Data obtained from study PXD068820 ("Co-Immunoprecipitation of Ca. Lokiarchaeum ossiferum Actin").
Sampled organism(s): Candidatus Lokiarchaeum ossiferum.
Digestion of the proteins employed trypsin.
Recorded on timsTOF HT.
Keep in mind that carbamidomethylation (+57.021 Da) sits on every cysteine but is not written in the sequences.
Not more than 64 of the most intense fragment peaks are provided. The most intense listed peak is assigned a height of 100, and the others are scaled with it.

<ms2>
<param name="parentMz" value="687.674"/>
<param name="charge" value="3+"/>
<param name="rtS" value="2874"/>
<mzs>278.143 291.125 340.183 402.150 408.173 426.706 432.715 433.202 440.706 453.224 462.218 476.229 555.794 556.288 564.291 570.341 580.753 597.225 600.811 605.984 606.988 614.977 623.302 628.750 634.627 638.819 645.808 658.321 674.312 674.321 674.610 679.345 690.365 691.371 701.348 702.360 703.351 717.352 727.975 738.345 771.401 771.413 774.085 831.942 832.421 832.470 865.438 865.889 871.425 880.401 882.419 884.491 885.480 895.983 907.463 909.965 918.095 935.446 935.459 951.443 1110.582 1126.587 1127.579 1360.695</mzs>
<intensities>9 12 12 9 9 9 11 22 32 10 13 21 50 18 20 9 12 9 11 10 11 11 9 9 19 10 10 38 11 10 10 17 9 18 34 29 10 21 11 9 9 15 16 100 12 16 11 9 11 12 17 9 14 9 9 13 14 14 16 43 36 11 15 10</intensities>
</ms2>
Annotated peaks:
658.321 → y5
771.401 → y6 +L
884.491 → y7 +L
1110.582 → y9 +PE
555.794 → y9(2+)
717.352 → b5
880.401 → b6 +Y
440.706 → b6(2+)
951.443 → b7 +A
476.229 → b7(2+)
645.808 → b10(2+) +PEL
702.360 → b11(2+) +L
865.438 → b13(2+) +YY
580.753 → b9-NH3(2+)
Suggested sequence: RH(+15.99)PYFYAPELLYYANK (20%); alternatively RHP(+15.99)YFYAPELLYYANK (15%)
Localization is not certain.
Observed mass: 2060.000 Da